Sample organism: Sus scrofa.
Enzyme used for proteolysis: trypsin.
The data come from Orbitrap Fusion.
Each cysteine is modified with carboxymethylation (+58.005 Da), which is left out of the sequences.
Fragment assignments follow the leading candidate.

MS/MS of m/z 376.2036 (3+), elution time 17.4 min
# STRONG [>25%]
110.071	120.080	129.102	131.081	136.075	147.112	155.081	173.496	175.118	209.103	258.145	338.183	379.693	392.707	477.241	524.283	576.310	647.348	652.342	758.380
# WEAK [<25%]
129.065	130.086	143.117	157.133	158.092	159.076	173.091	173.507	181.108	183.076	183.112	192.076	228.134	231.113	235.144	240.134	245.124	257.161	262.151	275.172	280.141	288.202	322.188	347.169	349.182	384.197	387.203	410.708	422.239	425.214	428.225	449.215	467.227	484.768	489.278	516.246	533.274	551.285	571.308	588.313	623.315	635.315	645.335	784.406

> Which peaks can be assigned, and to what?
[(175.118, "y1"), (262.151, "y2"), (349.182, "y3"), (477.241, "y4"), (576.310, "y5"), (647.348, "y6"), (784.406, "y7"), (392.707, "y7^2"), (428.225, "y8^2"), (484.768, "y9^2"), (159.076, "b2"), (158.092, "y1-17"), (245.124, "y2-17"), (384.197, "y7-17^2"), (131.081, "a2"), (280.141, "internal-AHA"), (322.188, "internal-LAH"), (110.071, "imm H")]

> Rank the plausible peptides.
1) SALAHAVQSSR (0.99)

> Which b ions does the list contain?
b2.

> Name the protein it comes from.
Myosin-4 (MYH4, Q9TV62), residues 1329 to 1339; number of other genes with the same peptide: 11.

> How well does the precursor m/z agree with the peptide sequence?
A theoretical m/z of 376.2036 puts the error at -0.1 ppm.